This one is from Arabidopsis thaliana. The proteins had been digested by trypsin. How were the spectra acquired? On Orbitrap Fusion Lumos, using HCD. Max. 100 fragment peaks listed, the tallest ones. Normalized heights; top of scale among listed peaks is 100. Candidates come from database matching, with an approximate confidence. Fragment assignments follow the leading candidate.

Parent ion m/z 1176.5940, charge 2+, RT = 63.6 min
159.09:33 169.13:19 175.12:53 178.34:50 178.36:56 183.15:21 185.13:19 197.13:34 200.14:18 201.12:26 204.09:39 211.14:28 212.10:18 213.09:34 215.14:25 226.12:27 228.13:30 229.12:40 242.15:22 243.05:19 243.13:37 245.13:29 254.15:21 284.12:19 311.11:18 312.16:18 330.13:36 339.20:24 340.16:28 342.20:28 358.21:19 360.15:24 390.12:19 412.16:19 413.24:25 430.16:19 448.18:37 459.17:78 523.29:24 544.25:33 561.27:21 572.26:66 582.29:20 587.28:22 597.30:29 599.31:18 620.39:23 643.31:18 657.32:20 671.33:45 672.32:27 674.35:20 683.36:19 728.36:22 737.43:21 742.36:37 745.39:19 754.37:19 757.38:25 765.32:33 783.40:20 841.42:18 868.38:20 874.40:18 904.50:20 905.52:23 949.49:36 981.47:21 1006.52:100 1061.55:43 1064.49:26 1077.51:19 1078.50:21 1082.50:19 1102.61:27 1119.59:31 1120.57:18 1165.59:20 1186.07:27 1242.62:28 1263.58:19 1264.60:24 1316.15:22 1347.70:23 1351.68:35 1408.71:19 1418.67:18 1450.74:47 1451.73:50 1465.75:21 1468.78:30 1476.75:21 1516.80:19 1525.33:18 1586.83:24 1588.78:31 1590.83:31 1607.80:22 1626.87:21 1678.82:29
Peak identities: 523.29 y_4, 737.43 y_6 +TL, 949.49 y_8 +PD, 1006.52 y_9 +G, 1119.59 y_10 +I, 1347.70 y_12 +DL, 1476.75 y_13 +E, 1607.80 y_14 +M, 1678.82 y_15 +A, 448.18 b_4, 561.27 b_5 +L, 674.35 b_6 +L, 745.39 b_7 +A, 657.32 b_6-NH3, 728.36 b_7-NH3
Assignment: NAFDLLAMEDLIGPDTLNYVK
Match probability: 99%
Elemental formula: C106H166N24O34S; Calculated mass: 2351.1719 Da; Matched intensity: 16%; Cleavages seen: 11 of 20; Stretches of unproven order: N1-D4, D10-L11, P14-D15, T16-L17, N18-K21